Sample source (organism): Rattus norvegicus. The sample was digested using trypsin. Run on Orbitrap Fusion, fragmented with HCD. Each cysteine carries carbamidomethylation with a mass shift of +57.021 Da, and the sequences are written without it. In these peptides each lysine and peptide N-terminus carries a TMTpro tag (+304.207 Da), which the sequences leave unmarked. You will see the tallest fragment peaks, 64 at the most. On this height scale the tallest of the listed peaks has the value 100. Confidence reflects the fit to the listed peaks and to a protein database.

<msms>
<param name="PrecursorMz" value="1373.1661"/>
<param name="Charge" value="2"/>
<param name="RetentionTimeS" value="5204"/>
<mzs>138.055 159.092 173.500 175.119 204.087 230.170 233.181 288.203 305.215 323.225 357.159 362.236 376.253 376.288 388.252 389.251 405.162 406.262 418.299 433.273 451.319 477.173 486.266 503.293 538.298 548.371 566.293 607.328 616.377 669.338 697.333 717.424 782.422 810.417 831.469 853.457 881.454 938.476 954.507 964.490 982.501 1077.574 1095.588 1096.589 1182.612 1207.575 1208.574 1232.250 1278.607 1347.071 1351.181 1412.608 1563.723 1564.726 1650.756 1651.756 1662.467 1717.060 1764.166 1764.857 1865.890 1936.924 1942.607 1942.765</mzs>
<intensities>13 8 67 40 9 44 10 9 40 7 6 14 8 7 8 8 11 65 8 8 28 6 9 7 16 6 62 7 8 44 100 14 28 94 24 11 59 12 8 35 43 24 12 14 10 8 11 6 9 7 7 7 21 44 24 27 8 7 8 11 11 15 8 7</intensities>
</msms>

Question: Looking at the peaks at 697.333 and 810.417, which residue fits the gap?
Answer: That is a gap of 113.084, so it matches leucine or isoleucine (L/I) (residue mass 113.084).

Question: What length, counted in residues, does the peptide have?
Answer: It contains 22 residues.

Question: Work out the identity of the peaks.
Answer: {"175.119": "y1", "288.203": "y2", "305.215": "intact tag", "357.159": "PGMA internal", "389.251": "y3", "405.162": "CMI internal", "406.262": "b1", "486.266": "y4-NH3", "503.293": "y4", "538.298": "a2", "566.293": "b2", "616.377": "y5", "669.338": "a3", "697.333": "b3", "717.424": "y6", "782.422": "a4", "810.417": "b4", "831.469": "y7", "853.457": "a5", "881.454": "b5", "954.507": "a6", "964.490": "b6-H2O", "982.501": "b6", "1077.574": "b7-H2O", "1095.588": "b7", "1096.589": "b7 13C", "1182.612": "b8", "1207.575": "y10", "1208.574": "y10 13C", "1278.607": "y11", "1563.723": "y14", "1650.756": "y15", "1651.756": "y15 13C"}

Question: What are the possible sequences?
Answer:
#1 TCMIATISPGMASCENTLNTLR | near certain, 99%

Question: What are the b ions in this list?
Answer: b1, b2, b3, b4, b5, b6, b7 and b8.

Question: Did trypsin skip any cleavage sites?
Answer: It has none.

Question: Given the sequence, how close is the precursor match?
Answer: -4.1 ppm, based on a calculated m/z of 1373.1718.